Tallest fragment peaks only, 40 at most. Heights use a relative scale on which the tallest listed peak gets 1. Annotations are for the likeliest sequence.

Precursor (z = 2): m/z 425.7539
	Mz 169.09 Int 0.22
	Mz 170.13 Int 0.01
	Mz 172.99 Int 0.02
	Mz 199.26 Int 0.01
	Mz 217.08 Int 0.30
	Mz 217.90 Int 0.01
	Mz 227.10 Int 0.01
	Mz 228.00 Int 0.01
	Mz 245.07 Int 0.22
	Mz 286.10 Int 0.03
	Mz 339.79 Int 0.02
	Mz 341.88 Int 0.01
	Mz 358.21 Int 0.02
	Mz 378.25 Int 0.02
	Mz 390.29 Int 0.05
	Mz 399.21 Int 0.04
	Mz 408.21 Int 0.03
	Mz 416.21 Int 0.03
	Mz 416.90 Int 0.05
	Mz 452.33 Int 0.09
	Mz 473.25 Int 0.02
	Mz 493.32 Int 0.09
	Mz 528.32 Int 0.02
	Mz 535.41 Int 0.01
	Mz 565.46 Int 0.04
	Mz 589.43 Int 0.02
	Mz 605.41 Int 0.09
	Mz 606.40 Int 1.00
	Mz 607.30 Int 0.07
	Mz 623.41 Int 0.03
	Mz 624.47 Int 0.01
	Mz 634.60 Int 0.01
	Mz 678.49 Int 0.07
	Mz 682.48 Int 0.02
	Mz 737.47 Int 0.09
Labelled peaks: y3+ at 378.25 | y4+ at 493.32 | y5+ at 606.40 | y6+ at 737.47 | b2+ at 245.07 | b3+ at 358.21 | b4+ at 473.25 | a2+ at 217.08 | parent-H2O++ at 416.90 | y5+ 13C at 607.30
Top hit: LMLDLNK(+4.03)
Probability correct: 99%
Matched intensity: 68%
Bond coverage: 4 of 6
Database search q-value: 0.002
Taxon: Homo sapiens
Neutral mass: 849.493 Da

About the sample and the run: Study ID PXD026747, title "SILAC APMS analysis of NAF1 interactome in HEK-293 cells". The sample under study is from Homo sapiens. Affinity purification of GFP-tagged H/ACA RNP proteins (NAF1, NHP2, GAR1) from inducible HEK293 cells with SILAC labelling against control cells without the tagged protein. The aim is to map the interactome and the assembly intermediates of box H/ACA RNPs. Recorded for this sample: strain: Flp-In T-REx 293; material: cells; time: 3 h induction. Digestion protease: trypsin. Spectrometer: LTQ Orbitrap Elite. Fragments were measured at unit resolution, so match them within 0.5 m/z.